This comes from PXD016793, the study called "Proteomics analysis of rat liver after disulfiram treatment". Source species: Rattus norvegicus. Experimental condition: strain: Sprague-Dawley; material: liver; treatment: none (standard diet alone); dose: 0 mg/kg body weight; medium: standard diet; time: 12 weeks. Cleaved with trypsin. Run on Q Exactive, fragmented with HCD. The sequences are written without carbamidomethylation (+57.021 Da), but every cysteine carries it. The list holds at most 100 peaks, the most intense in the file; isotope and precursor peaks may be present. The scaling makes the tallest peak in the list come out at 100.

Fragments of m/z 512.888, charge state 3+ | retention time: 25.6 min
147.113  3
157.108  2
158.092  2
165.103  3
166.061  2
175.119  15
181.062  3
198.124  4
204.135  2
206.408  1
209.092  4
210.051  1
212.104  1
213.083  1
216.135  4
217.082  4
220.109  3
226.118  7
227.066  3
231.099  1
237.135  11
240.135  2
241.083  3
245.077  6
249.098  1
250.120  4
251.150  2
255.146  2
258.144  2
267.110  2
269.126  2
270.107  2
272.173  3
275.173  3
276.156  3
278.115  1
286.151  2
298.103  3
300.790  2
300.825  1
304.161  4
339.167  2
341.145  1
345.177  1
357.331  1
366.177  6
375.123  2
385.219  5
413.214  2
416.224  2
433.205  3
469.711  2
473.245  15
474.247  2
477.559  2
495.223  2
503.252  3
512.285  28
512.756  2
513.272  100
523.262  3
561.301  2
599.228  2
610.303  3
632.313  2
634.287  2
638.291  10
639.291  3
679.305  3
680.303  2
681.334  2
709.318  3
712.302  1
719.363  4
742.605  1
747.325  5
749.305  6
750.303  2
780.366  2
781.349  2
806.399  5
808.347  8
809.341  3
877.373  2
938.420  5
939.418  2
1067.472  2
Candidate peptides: {"PQDEEPCAHPNSR": "confident, 99%"}
Mods: only the fixed ones; Chemical formula: C61H93N21O24S; Calculated mass: 1535.6423 Da; Explained intensity: 17%; Cleavages seen: 8 of 12; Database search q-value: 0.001; Measured neutral mass: 1535.642 Da; Residues whose order the peaks leave open: P1-Q2, P6-C7, P10-S12
Interpreted peaks: 157.108 (y1-H2O) | 158.092 (y1-NH3) | 175.119 (y1) | 198.124 (a2) | 209.092 (b2-NH3) | 226.118 (b2) | 341.145 (b3) | 469.711 (y8 2+) | 473.245 (y4) | 474.247 (y4 isotope) | 599.228 (b5) | 610.303 (y5) | 681.334 (y6) | 938.420 (y8) | 939.418 (y8 isotope) | 1067.472 (y9)